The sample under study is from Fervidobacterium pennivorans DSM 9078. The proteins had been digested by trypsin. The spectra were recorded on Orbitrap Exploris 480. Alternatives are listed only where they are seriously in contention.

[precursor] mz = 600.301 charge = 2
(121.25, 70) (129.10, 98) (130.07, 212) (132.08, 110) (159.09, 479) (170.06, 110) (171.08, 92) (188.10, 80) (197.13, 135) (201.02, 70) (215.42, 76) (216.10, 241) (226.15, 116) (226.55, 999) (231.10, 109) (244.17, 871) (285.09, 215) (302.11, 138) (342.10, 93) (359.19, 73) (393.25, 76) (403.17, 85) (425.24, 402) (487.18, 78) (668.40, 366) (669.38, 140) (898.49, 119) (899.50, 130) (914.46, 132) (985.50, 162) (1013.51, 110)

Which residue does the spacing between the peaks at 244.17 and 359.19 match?
The observed gap, 115.02, agrees with the residue mass of aspartate (D), 115.03.

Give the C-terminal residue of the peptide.
The residue is lysine (K).

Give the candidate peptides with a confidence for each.
1. WDTEPVIDPK	0.99

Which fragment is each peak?
129.10,y1-H2O
159.09,W immonium
226.15,y2-H2O
244.17,y2
302.11,b2
359.19,y3
403.17,b3
425.24,internal PVID
668.40,y6
898.49,y8
899.50,y8 M+1
1013.51,y9

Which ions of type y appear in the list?
y2, y3, y6, y8 and y9.

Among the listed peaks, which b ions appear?
b2 and b3.